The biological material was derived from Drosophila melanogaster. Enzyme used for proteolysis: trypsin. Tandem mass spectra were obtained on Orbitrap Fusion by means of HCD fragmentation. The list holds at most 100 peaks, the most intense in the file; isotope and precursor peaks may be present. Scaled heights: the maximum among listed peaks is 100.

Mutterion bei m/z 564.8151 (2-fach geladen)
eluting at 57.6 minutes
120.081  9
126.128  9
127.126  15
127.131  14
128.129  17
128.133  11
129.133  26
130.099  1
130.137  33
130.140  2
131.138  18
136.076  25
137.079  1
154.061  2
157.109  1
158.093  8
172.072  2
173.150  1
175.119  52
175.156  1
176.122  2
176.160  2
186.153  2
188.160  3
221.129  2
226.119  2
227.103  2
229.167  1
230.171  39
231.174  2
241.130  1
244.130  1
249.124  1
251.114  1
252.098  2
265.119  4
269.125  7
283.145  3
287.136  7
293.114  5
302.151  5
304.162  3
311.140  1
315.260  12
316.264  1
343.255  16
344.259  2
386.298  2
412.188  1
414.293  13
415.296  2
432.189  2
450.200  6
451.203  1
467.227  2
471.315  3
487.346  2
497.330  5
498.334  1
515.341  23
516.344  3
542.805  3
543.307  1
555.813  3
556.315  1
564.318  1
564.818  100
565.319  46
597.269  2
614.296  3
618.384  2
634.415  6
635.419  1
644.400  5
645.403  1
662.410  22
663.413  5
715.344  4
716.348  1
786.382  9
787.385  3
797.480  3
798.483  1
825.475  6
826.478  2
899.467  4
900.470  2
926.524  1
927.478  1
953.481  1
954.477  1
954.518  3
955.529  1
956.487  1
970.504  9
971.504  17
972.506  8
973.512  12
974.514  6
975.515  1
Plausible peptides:
1. [TMT6plex]-LATFYER | 99%
Modified residues: a TMT 6/10/11-plex tag on the N-terminus; Elemental formula: C50[13C]4H82N11[15N]O14; Error: -1.9 ppm; Explained intensity: 85%; Bond coverage: 6 of 6; From protein: V-type proton ATPase catalytic subunit A isoform 1 (Vha68-1, P48602); Position in protein: 379-385; Neutral mass: 1127.616 Da
Explained peaks:
prec 2+: 564.818
y1: 175.119
prec 2+ 13C: 565.319
intact tag: 230.171
reporter ion: 130.137
reporter ion: 129.133
imm. Y: 136.076
b3: 515.341
b4: 662.410
reporter ion: 131.138
reporter ion: 128.129
b1: 343.255
reporter ion: 127.126
reporter ion: 127.131
b2: 414.293
a1: 315.260
reporter ion: 128.133
y6: 786.382
reporter ion: 126.128
imm. F: 120.081
y1-NH3: 158.093
y2-NH3: 287.136
b5: 825.475
a4: 634.415
y3-NH3: 450.200
int YE: 293.114
b4 13C: 663.413
b3-H2O: 497.330
b4-H2O: 644.400
int YE-CO: 265.119
y5: 715.344
b3 13C: 516.344
y2: 304.162
int FY-CO: 283.145
b6: 954.518
y6 13C: 787.385
a5: 797.480
prec-H2O 2+: 555.813
y4: 614.296
y3: 467.227
a2: 386.298
b5 13C: 826.478
a3: 487.346
int TF-CO: 221.129
intact tag 13C: 231.174
y1 13C: 176.122
y4-NH3: 597.269
b1 13C: 344.259
reporter ion: 130.140
b2 13C: 415.296
a6: 926.524
int TF: 249.124
a4 13C: 635.419
y1-H2O: 157.109
imm. Y 13C: 137.079
int FY: 311.140
prec-H2O 2+ 13C: 556.315
b6 13C: 955.529
b4-H2O 13C: 645.403
y5 13C: 716.348
a1 13C: 316.264
a5 13C: 798.483
y3-NH3 13C: 451.203
int TFY: 412.188
b3-H2O 13C: 498.334